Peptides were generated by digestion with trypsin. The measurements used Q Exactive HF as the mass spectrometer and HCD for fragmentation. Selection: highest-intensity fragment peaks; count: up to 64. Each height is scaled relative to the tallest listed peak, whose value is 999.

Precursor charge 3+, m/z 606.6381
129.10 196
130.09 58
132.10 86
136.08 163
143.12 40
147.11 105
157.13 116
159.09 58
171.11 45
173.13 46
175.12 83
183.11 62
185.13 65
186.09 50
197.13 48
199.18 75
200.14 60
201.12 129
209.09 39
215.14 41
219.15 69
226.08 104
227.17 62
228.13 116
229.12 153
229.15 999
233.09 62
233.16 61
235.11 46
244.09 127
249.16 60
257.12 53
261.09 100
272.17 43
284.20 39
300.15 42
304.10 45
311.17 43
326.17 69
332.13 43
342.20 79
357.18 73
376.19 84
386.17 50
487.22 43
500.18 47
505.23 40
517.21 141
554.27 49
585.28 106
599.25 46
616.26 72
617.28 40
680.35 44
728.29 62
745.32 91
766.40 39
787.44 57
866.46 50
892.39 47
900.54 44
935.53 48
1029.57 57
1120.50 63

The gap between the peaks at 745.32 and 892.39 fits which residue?
Gap 147.07: phenylalanine (F), residue mass 147.07.

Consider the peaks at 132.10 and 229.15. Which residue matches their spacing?
Gap 97.05: proline (P), residue mass 97.05.

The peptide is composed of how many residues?
Its length is 16 residues.

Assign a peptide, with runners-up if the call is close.
MEANAVEFLDLLNEPL (confident, 99%)

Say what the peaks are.
y1 at 132.10 | y2 at 229.15 | a2 at 233.09 | int(ANA) at 257.12 | b2 at 261.09 | int(AVE) at 300.15 | b3 at 332.13 | int(LDL) at 342.20 | int(LNE) at 357.18 | int(VEF) at 376.19 | int(EANA) at 386.17 | b5-NH3 at 500.18 | int(EFLD) at 505.23 | b5 at 517.21 | b6-NH3 at 599.25 | b7-NH3 at 728.29 | b7 at 745.32 | b8 at 892.39 | b10 at 1120.50

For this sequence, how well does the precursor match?
A theoretical m/z of 606.6378 puts the error at +0.4 ppm.

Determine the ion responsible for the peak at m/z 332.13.
m/z 332.13 is due to b3, that is, the first 3 residues (MEA), charge 1+.